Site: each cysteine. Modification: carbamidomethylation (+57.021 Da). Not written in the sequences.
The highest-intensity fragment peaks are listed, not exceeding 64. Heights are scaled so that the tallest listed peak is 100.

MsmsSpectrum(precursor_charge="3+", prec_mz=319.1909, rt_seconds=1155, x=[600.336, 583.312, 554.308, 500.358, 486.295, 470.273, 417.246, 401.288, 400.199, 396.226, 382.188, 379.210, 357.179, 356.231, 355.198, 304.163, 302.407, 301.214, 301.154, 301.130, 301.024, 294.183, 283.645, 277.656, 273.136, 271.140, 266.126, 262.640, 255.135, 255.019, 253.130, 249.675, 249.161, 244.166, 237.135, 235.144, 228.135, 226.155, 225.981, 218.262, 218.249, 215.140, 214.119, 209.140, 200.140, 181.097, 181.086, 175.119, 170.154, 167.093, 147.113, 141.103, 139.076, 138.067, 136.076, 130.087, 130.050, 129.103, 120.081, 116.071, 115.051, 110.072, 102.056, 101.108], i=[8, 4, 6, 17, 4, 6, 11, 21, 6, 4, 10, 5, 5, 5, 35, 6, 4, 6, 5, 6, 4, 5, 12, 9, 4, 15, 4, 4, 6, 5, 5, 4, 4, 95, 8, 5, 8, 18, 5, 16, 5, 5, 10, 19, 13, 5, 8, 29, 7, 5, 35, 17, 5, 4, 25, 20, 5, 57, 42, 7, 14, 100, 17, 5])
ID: LK[+114.0429]NLEPK
Posterior probability: 0.75
Next best: IK[+114.0429]NLEPK, probability 0.20
Mass alone cannot separate the I and L versions.
Precursor neutral mass: 954.551 Da
Assignments under the best match: 101.108 [immonium K]; 102.056 [immonium E]; 129.103 [y1-H2O]; 130.087 [y1-NH3]; 147.113 [y1]; 226.155 [y2-H2O]; 244.166 [y2]; 355.198 [y3-H2O]; 356.231 [b2]; 357.179 [internal NLE]; 396.226 [b6-H2O++]; 470.273 [b3]; 486.295 [y4]; 583.312 [y5-NH3]; 600.336 [y5]

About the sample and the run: Species: Homo sapiens. Sample details: strain: U2OS; material: cells; treatment: MG132 (proteasome inhibitor); dose: 10 µM; time: 4 h; medium: DMEM with 10% fetal bovine serum; extract: diGly (K-ε-GG) antibody enrichment; fraction: pool P1. Peptides were generated by digestion with trypsin. Instrument = Q Exactive; fragmentation = HCD.